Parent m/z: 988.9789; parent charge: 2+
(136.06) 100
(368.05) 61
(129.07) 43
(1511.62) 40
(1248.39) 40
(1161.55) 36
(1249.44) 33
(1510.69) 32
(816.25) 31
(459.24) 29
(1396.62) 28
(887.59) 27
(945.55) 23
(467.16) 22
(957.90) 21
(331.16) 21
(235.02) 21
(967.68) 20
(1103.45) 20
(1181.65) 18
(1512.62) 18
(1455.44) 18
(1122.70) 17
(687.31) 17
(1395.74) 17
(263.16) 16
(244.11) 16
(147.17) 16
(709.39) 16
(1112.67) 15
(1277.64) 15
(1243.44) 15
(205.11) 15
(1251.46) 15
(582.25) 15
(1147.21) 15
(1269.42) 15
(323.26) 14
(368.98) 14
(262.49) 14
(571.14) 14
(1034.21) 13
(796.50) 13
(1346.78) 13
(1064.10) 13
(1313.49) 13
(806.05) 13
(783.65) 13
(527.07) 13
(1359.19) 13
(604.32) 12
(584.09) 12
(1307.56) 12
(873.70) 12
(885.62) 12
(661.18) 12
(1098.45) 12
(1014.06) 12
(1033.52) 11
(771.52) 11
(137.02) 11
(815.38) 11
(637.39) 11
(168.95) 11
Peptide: FGYVDFSSEEEVEKALK [99%]
Modified residues: none | Chemical formula: C90H133N19O31 | Theoretical neutral mass: 1975.9415 Da | Observed mass: 1975.943 Da
Ion assignments: [(136.06, "immonium Y"), (368.05, "b_3"), (129.07, "y_1-H2O"), (1248.39, "y_11"), (1161.55, "y_10"), (1249.44, "y_11 13C"), (1510.69, "y_13"), (816.25, "b_7"), (459.24, "y_4"), (945.55, "y_8"), (467.16, "b_4"), (331.16, "y_3"), (687.31, "y_6"), (1395.74, "y_12"), (147.17, "y_1"), (205.11, "b_2"), (582.25, "b_5"), (368.98, "b_3 13C"), (796.50, "y_14-H2O++")]

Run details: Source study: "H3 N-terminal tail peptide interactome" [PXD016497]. Organism of origin: Xenopus laevis. The proteins underwent trypsin digestion. Fragmentation was carried out by HCD, with Orbitrap Fusion as the instrument. Low-resolution MS/MS; allow 0.5 m/z on fragment masses.